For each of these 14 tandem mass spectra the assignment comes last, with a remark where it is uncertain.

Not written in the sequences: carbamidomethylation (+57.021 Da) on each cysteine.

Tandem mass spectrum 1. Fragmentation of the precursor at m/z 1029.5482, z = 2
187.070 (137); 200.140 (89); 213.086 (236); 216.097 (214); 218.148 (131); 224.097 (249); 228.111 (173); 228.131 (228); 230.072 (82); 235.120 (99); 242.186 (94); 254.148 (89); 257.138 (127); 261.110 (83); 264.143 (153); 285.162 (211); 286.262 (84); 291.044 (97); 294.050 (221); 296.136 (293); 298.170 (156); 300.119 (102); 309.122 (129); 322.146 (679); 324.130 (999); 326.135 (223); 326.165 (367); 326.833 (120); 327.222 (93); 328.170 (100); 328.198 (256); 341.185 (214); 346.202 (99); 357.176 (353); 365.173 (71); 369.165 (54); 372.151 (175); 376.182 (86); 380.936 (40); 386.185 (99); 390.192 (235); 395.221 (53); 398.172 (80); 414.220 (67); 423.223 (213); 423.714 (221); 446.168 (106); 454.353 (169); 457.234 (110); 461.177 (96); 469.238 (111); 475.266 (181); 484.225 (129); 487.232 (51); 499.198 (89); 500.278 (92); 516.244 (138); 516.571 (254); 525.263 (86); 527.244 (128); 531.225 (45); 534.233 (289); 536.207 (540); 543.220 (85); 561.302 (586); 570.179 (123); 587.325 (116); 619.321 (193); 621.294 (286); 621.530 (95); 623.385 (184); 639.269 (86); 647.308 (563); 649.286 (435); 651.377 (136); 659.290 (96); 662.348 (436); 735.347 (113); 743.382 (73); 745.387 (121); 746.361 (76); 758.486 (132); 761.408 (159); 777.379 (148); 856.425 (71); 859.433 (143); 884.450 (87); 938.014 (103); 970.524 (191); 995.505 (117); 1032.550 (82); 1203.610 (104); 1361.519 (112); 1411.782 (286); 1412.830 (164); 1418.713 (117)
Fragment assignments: b3 322.146 | y5 561.302 | b6 647.308 | y6 662.348 | b5 534.233 | y14 1411.782 | int(IGG) 228.131 | int(PDIP) 423.223 | b9 970.524 | y7 761.408 | y2 218.148 | y4-NH3 457.234 | y3 346.202
First choice: [Delta:H(2)C(2)]-SAHPDIPIIGGNVVTSQQAK
Reliability: less likely

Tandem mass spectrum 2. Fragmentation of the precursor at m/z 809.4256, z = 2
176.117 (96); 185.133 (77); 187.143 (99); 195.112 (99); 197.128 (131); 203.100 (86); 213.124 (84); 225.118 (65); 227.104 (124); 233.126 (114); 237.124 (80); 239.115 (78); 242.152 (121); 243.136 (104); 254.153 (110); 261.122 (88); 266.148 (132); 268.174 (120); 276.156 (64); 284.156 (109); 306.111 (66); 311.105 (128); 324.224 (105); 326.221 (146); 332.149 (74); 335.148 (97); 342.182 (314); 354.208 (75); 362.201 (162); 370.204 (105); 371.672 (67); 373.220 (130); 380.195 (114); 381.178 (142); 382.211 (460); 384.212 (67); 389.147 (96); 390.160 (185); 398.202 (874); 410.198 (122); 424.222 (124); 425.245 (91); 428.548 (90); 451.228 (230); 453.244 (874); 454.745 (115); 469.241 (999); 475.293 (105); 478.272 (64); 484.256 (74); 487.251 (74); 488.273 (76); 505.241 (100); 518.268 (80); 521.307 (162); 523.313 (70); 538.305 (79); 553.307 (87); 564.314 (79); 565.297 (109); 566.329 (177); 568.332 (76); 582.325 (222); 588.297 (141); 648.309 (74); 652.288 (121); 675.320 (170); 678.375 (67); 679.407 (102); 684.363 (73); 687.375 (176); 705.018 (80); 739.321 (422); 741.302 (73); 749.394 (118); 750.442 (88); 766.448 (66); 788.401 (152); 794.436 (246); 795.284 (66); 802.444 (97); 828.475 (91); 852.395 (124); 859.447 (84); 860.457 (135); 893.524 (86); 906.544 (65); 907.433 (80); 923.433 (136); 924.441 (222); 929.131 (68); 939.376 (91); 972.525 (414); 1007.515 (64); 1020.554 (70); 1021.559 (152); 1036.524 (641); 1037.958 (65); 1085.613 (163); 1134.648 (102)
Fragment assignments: b5 469.241 | b4 398.202 | y9 1036.524 | y6 739.321 | y9-CH4SO 972.525 | b5-H2O 451.228 | b6 582.325 | y6-CH4SO 675.320 | y10-CH4SO 1085.613 | y7-CH4SO 788.401 | b4-NH3 381.178 | y8 923.433 | b3-H2O 266.148 | y7 852.395 | y5 652.288 | b4-H2O 380.195 | b6-NH3 565.297 | b3 284.156 | b2-H2O 195.112 | y2 335.148 | b2 213.124 | y8-CH4SO 859.447 | b6-H2O 564.314 | b7-NH3 678.375 | b8 766.448 | int(SM[Oxidation]A) 306.111
First choice: [Acetyl]-LGANAILAISM[Oxidation]AVCR
Reliability: about even

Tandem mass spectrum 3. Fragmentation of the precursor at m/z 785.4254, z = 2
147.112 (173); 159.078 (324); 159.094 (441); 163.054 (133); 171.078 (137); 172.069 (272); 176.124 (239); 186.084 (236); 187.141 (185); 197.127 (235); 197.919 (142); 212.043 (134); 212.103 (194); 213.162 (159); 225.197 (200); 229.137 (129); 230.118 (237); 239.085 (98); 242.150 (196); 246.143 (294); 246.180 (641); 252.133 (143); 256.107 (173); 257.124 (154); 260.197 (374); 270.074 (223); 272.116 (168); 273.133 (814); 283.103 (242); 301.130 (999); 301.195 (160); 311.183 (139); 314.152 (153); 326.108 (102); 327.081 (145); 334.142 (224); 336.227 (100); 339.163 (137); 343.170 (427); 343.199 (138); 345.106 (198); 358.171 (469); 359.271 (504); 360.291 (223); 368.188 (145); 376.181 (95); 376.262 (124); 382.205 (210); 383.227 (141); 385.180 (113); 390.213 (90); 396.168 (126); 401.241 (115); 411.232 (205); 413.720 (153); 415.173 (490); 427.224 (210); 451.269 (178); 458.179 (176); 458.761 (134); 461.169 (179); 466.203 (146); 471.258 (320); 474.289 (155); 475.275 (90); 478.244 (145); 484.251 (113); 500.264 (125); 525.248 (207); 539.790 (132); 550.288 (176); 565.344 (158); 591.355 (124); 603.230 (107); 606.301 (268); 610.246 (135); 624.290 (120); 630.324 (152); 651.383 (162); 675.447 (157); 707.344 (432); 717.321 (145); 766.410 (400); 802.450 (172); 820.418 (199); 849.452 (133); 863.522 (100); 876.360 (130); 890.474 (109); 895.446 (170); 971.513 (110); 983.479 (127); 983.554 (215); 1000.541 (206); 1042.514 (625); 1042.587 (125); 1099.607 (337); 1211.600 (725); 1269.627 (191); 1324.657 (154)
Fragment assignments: b11 1211.600 | y2 246.180 | y3 359.271 | b4 358.171 | b7 707.344 | y9 1099.607 | b2 159.078 | b5 471.258 | b3 230.118 | y8 1000.541 | b8 820.418 | b3-H2O 212.103 | y1 147.112 | y4 474.289 | int(GAQ) 257.124 | b12 1324.657 | b9 983.479 | y7 863.522
First choice: TGAQLVDLYIDLVK plus a sodium ion in place of a proton (+21.982 Da), site not determined
Reliability: highly likely
From protein: Enolase (ENO, Q8IJN7) | Position in protein: 283-296

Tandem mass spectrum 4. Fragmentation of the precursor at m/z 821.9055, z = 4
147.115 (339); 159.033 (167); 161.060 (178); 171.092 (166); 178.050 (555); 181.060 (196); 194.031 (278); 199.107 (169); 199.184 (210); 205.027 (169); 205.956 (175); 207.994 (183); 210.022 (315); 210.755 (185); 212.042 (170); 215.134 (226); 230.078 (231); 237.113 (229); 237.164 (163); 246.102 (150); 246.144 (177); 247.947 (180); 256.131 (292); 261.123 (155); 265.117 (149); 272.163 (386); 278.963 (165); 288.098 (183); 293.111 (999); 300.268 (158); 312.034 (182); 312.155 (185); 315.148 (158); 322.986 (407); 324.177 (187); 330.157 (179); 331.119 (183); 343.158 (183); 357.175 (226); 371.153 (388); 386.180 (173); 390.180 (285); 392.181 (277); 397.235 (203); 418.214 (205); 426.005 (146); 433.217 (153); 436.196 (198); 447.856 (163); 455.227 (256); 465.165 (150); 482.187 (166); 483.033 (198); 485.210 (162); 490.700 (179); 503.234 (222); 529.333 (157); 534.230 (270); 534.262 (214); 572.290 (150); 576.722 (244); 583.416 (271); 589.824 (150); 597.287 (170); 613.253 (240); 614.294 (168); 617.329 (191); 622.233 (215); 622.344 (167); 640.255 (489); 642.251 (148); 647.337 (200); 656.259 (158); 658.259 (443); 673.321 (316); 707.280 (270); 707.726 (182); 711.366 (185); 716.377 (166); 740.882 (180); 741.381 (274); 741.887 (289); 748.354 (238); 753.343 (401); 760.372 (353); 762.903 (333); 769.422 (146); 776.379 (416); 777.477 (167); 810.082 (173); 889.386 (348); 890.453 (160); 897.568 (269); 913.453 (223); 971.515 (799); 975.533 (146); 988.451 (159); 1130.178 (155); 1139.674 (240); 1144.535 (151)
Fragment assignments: b6-H2O 640.255 | b6 658.259 | y6 776.379 | b7-H2O 753.343 | b3 371.153 | y1 147.115 | b2 256.131 | y5 647.337 | y5^2+ 324.177 | a3 343.158 | b4-H2O 482.187 | y19^2+ 1144.535
First choice: [Acetyl]-VNDEGTLLLENLEEKVQNADEIEENKEK
Reliability: about even

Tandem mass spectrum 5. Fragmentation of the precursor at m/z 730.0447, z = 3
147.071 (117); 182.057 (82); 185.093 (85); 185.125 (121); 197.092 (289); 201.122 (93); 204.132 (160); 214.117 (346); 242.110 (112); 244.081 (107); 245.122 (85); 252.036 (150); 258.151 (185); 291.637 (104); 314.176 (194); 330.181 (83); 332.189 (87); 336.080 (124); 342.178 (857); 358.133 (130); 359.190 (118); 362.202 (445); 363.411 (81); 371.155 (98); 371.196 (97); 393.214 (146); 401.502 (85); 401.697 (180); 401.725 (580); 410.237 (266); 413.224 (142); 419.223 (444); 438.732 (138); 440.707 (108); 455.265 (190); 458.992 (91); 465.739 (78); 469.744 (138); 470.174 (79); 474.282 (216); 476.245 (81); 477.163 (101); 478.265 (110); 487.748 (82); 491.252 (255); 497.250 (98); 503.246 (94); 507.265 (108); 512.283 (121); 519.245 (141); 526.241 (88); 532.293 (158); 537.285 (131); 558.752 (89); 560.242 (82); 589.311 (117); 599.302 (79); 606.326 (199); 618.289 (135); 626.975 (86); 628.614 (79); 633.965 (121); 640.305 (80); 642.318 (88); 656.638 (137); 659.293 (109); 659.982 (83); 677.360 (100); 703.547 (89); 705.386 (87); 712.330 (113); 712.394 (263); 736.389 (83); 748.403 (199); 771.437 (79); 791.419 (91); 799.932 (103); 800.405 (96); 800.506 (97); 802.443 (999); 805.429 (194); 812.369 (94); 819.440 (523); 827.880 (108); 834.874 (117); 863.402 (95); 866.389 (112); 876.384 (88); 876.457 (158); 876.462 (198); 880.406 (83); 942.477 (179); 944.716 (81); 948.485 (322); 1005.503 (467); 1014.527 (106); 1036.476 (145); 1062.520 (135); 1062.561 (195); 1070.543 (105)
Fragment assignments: b3 342.178 | b2 214.117 | b2-NH3 197.092 | b7 712.394 | a3 314.176 | b4 455.265 | b9 942.477 | y9 1062.520 | b5 512.283 | y4 476.245
First choice: VNQIGSITEAIEACLLSQKN
Reliability: more likely than not

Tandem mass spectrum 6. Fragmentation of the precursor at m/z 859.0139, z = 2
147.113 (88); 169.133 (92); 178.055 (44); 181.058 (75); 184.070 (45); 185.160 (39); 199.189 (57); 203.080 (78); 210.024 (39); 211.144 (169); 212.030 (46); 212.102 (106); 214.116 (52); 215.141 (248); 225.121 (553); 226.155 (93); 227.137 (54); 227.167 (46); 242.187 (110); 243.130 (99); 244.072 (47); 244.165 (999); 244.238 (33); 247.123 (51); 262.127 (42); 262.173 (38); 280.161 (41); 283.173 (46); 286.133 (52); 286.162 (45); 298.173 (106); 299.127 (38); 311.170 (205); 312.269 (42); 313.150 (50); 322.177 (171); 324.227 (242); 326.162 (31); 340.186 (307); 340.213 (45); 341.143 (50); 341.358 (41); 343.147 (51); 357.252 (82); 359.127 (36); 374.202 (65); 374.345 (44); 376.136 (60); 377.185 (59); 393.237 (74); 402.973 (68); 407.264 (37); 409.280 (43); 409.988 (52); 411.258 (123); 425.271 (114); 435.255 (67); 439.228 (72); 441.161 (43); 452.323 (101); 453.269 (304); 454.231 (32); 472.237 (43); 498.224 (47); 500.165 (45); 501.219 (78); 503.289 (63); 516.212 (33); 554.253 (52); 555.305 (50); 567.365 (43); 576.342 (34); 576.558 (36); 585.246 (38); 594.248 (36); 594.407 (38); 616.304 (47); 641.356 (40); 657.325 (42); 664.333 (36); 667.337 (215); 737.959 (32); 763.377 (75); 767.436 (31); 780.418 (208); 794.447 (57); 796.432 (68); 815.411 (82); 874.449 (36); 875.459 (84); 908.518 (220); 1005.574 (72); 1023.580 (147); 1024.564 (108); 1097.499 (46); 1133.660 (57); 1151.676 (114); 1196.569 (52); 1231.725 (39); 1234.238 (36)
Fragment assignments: y2 244.165 | b2-H2O 225.121 | b3 340.186 | b4 453.269 | a2 215.141 | int(PII) 324.227 | y8-H2O 908.518 | int(PQNVDL) 667.337 | b3-H2O 322.177 | int(PI) 211.144 | y9 1023.580 | int(SPII) 411.258 | y10 1151.676 | int(IK) 242.187 | y4-H2O 452.323 | b2 243.130 | y2-H2O 226.155 | y1 147.113 | y3 357.252 | y9-H2O 1005.574 | int(PQNV) 439.228 | b4-H2O 435.255 | y9-H2O^2+ 503.289 | y10-H2O 1133.660 | y2-NH3 227.137 | int(NV) 214.116 | int(PQNVD) 554.253 | y10^2+ 576.342 | y13^2+ 737.959
First choice: [Acetyl]-LSPIIKPQNVDLIPK
Reliability: highly likely
Calculated monoisotopic mass: 1716.0186 Da | From protein: ABC transporter E family member 1, putative (PF3D7_1368200, Q8I6Z4) | Position in protein: 178-192

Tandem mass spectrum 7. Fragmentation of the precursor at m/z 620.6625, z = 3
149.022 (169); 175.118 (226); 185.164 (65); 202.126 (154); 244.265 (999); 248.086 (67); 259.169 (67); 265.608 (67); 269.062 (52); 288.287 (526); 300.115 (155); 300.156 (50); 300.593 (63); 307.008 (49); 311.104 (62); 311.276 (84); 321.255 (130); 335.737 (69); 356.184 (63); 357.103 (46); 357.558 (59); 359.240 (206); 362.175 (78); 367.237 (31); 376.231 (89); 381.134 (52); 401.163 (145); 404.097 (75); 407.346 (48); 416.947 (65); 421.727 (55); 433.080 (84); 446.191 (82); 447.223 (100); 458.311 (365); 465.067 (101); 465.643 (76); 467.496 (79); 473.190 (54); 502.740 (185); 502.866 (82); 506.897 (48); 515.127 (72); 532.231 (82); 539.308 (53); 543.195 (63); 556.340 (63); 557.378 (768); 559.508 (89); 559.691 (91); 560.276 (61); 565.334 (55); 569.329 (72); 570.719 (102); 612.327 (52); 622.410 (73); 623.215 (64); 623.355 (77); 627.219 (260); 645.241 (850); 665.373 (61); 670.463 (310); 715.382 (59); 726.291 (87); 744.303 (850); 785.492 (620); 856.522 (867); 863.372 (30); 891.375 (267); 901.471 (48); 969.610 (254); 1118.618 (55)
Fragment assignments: y8 856.522 | b7 744.303 | b6 645.241 | y5 557.378 | y7 785.492 | y4 458.311 | y6 670.463 | b8 891.375 | b6-H2O 627.219 | y9 969.610 | y1 175.118 | y3 359.240 | b3 300.115 | b4 401.163 | int(FIAD) 447.223 | b7-H2O 726.291 | y6^2+ 335.737 | int(IAD) 300.156
First choice: [Delta:H(2)C(2)]-SGETEDVFIADLVVALR
Reliability: highly likely
Calculated monoisotopic mass: 1858.9676 Da | From protein: Enolase (ENO, Q8IJN7) | Position in protein: 386-402

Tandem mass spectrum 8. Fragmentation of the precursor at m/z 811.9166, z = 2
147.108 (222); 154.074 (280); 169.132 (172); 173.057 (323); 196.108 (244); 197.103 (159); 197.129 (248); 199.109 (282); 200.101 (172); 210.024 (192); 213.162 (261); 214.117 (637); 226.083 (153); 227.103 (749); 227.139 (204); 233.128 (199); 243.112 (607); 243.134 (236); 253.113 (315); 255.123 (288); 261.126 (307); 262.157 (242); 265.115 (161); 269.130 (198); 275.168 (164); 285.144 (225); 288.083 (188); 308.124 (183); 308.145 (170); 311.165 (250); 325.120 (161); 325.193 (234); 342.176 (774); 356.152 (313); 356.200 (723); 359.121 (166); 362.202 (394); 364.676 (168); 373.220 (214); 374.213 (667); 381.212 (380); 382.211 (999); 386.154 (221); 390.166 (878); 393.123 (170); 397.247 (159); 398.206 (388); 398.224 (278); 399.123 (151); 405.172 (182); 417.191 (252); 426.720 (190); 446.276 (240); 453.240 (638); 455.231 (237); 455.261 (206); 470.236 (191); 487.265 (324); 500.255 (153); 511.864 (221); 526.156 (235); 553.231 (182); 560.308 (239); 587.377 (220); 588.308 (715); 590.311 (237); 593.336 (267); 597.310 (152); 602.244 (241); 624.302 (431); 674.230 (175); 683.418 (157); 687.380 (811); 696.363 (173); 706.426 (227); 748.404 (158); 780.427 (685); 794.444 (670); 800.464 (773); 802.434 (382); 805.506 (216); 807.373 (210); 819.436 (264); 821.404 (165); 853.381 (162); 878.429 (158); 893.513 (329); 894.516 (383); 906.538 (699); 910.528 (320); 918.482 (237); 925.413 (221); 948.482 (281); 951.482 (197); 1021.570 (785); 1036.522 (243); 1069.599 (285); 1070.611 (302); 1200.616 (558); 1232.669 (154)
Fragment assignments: b3 390.166 | y8 906.538 | b2-H2O 243.112 | b2 261.126 | y9 13C 1070.611 | y9 1069.599 | y5 593.336 | y4 446.276 | y6 706.426 | y7 805.506 | a2 233.128 | b4 553.231 | y10 1232.669
First choice: YPEYYTVLFALSR at M+1
Reliability: highly likely
Calculated monoisotopic mass: 1620.8188 Da | From protein: Citrate synthase (PF3D7_1022500, Q8I6U7) | Position in protein: 507-519

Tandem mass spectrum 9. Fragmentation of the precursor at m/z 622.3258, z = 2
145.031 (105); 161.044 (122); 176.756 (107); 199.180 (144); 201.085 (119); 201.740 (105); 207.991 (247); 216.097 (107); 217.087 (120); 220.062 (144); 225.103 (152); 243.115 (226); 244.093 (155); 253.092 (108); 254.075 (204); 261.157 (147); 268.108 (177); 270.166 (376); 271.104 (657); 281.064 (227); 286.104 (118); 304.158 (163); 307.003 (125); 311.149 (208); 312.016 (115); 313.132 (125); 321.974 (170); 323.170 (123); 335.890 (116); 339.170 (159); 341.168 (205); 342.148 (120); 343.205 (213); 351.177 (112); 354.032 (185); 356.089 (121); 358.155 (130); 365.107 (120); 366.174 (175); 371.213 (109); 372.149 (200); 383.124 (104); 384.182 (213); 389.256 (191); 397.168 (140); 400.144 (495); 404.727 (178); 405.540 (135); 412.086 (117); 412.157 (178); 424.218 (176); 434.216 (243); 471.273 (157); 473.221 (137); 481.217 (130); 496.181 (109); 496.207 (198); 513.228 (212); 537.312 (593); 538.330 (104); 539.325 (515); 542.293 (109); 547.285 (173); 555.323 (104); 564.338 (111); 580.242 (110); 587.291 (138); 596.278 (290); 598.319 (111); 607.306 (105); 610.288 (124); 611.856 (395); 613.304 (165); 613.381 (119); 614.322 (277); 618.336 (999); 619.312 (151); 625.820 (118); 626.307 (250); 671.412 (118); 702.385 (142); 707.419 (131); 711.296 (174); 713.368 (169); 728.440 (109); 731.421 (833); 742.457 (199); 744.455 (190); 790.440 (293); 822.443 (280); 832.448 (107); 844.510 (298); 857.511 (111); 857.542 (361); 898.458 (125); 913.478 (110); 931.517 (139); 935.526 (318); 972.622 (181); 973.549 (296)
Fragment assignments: y5 618.336 | y6 731.421 | b2 271.104 | b3 400.144 | y7 844.510 | y8 973.549 | b5 626.307 | y3 434.216 | b4 513.228 | b2-NH3 254.075 | a3 372.149 | b4-NH3 496.207 | a5 598.319 | b2-H2O 253.092 | b3-NH3 383.124
First choice: [Acetyl]-NNELIALVCR
Reliability: more likely than not

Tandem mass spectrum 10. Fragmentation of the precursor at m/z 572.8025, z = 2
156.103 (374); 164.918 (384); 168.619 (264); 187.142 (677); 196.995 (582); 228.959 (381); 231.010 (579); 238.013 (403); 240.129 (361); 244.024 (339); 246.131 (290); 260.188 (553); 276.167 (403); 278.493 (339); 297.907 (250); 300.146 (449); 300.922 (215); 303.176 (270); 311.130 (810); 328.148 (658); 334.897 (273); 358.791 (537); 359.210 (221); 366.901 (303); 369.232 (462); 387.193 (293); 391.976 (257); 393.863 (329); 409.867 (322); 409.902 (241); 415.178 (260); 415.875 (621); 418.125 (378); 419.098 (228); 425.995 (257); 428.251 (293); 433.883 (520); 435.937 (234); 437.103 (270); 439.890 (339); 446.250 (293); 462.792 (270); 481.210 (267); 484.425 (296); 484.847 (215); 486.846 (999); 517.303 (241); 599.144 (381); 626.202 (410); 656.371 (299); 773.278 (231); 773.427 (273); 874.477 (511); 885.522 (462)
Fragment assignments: b3 328.148 | y8 874.477 | b1 156.103 | b4 415.178
First choice: [Acetyl]-IDGSTIFPPR
Reliability: about even

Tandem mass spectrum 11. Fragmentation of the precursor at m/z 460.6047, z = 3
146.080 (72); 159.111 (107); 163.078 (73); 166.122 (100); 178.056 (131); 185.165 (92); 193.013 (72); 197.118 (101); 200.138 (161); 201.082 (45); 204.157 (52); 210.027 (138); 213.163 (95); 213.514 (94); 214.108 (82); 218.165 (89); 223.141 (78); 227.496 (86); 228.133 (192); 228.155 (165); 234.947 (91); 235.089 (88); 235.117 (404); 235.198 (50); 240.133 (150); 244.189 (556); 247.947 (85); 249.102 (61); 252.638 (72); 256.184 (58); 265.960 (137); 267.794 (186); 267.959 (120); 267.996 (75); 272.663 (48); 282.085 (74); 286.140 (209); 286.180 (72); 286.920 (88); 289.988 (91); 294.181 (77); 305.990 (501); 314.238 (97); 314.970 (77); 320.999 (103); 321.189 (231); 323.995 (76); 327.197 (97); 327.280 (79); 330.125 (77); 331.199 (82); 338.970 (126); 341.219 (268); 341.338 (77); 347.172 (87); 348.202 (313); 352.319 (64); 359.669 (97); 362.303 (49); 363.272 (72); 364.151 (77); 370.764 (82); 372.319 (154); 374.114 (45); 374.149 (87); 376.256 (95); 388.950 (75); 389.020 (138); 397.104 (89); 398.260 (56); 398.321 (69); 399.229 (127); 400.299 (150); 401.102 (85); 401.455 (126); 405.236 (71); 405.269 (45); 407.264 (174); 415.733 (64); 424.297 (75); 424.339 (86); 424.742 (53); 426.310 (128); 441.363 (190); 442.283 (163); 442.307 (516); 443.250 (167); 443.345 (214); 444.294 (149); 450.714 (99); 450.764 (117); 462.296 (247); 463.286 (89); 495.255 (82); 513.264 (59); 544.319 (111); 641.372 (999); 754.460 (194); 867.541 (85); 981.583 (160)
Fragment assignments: y5 641.372 | y5^2+ 321.189 | b3 286.140 | y6 754.460 | y3 407.264 | y8 981.583 | b4 399.229 | y4 544.319 | y7 867.541 | b5-H2O 495.255 | y2 294.181 | b5 513.264 | y4^2+ 272.663
First choice: [Acetyl]-GSVLNLIPHLFK
Reliability: more likely than not

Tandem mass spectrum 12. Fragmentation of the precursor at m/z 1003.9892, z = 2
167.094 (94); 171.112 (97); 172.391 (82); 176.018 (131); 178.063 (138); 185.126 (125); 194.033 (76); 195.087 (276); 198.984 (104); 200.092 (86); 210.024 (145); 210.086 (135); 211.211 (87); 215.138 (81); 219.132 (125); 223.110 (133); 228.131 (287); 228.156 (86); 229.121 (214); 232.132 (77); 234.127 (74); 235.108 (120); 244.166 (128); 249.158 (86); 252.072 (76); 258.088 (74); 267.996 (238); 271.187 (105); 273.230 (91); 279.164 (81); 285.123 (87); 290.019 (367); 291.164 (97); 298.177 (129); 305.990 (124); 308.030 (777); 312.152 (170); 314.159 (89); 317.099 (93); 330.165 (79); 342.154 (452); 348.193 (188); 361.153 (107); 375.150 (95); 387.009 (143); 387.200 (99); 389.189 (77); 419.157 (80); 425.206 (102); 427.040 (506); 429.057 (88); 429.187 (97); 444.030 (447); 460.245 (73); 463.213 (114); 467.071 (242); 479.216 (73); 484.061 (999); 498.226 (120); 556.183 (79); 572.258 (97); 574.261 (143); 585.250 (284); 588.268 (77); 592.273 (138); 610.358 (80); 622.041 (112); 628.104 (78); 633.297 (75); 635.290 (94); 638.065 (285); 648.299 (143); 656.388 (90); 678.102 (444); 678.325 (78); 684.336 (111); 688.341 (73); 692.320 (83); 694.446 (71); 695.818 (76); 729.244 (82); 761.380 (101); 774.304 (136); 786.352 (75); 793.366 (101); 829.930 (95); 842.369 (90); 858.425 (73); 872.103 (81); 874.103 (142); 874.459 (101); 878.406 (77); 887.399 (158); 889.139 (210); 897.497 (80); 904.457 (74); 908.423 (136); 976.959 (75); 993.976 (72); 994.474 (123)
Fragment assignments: no assignments
First choice: not identified

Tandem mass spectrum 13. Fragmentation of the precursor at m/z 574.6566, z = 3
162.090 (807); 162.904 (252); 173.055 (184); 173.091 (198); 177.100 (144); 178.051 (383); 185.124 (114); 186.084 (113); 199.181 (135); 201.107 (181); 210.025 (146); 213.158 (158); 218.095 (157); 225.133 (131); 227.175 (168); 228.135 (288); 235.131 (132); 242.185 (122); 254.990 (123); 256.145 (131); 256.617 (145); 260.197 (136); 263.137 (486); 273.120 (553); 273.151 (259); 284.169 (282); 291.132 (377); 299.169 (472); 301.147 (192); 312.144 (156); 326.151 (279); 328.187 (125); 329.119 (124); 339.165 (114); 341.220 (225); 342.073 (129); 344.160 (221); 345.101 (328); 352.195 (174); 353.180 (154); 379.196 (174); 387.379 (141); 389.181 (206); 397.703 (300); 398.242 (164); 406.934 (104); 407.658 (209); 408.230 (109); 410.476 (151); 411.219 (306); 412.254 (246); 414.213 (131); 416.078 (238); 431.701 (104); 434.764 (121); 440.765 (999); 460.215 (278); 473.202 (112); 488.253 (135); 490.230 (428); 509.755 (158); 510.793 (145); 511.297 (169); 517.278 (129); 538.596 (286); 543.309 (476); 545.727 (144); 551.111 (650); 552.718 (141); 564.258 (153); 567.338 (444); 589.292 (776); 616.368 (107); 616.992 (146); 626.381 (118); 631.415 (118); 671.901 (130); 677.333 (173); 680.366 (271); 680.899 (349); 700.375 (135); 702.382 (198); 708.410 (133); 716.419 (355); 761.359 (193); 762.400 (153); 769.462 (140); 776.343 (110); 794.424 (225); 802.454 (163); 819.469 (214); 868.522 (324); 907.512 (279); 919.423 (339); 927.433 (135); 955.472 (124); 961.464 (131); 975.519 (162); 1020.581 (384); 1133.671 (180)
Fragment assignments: a1 162.090 | b5 589.292 | b2-H2O 273.120 | a2 263.137 | y5 543.309 | int(AQV) 299.169 | y10^2+ 567.338 | b4 490.230 | y9 1020.581 | b2 291.132 | y13^2+ 716.419 | y12^2+ 680.899 | y8 907.512 | y6 680.366 | int(AQVI) 412.254 | int(QVI) 341.220 | y7 794.424 | b3-H2O 344.160 | b6 702.382 | y10 1133.671 | y9^2+ 13C 511.297 | y9^2+ 510.793 | y2 260.197 | y12-H2O^2+ 671.901 | y2-H2O 242.185 | b4-NH3 473.202
First choice: [Acetyl]-FTAQVIILNHPGEIK
Reliability: more likely than not

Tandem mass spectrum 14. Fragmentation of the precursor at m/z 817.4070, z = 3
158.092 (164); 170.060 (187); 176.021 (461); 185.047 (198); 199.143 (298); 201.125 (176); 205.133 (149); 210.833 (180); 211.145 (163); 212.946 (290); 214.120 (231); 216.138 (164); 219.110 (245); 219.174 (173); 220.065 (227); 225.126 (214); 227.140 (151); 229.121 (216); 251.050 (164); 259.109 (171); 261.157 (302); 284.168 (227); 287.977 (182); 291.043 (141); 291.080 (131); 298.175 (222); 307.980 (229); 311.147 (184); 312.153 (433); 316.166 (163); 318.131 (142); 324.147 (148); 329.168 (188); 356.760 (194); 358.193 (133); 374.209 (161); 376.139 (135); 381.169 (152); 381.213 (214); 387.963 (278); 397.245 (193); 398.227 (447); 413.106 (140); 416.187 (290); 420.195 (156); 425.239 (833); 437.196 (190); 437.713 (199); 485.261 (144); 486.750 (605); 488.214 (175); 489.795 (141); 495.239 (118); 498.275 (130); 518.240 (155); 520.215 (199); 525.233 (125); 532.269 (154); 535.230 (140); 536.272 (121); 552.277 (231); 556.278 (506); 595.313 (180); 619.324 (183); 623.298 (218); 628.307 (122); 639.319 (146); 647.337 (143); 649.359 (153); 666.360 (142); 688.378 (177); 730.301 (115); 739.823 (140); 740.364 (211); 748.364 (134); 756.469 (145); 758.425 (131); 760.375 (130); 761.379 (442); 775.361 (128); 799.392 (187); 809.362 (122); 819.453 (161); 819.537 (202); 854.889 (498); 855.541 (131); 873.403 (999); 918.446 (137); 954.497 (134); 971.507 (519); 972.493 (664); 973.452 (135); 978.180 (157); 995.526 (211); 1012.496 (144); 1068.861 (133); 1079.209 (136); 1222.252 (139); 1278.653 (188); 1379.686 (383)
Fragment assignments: b8 873.403 | b4 425.239 | y9 971.507 | b5 556.278 | y7 761.379 | b3 312.153 | y13 1379.686 | y2 261.157 | b7-H2O 740.364 | a4 397.245 | y12 1278.653 | int(YPI) 374.209 | b6-H2O 639.319 | y6 647.337 | int(TTD) 318.131 | y9-NH3 954.497
First choice: [Delta:H(2)C(2)]-IGDIMTTDVVTGSYPINLSDANK
Reliability: about even

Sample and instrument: This one is from Plasmodium falciparum 3D7. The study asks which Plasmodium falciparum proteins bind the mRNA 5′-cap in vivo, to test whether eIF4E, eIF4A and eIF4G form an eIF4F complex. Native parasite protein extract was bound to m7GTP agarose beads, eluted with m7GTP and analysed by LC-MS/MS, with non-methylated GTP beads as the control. enzyme=trypsin. Measurements were performed with impact II as the instrument.